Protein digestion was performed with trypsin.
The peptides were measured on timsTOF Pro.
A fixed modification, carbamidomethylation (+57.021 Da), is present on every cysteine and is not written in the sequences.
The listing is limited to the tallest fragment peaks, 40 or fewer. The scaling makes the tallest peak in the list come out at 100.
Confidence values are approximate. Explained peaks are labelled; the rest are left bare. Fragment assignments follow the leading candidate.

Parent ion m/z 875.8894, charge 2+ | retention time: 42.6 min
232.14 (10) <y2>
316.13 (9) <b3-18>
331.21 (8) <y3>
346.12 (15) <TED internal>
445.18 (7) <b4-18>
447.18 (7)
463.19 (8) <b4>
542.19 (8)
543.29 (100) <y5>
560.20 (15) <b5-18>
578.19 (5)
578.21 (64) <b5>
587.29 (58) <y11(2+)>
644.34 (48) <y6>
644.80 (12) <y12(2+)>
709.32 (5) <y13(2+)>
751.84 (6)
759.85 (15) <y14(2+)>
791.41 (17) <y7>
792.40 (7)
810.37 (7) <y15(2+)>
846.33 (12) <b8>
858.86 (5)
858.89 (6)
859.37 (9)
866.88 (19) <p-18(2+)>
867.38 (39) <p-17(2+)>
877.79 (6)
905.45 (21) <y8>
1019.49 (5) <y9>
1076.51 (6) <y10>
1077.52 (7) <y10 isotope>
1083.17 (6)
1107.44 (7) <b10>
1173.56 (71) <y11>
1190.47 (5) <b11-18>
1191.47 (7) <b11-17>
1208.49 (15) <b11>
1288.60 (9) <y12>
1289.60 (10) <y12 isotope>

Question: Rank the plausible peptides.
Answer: MTTEDPGNNFTPDVGR
Probability: 0.99

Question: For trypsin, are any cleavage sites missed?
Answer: The peptide contains none.

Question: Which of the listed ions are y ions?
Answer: y2, y3, y5, y6, y7, y8, y9, y10, y11, y12, y13, y14 and y15.

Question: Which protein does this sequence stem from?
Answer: pyruvate carboxylase (EDS130_LOCUS30276, A0A815D923, Adineta ricciae), residues 1229 to 1244; number of other genes with the same peptide: 9.